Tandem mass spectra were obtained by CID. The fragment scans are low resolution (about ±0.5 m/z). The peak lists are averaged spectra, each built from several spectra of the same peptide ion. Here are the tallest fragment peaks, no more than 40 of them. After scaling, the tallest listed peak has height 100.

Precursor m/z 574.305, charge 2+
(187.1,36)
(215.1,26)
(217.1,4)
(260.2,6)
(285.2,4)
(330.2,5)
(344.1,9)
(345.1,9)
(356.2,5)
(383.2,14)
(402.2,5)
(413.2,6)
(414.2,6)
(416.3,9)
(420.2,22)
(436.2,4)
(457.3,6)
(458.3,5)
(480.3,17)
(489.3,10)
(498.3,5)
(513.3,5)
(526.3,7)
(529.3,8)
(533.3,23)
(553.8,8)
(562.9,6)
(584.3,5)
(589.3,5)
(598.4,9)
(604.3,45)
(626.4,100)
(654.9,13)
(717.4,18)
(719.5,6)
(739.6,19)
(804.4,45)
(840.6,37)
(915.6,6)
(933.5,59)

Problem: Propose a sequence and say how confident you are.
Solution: DVESLALC[+57.0215]LK (99%)

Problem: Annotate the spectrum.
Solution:
y2	260.2
y3	420.2
y4	533.3
y5	604.3
y6	717.4
y7	804.4
y8	933.5
b2	215.1
b3	344.1
y3-H2O	402.2
y8-H2O	915.6
b4-H2O	413.2
b5-H2O	526.3
a2	187.1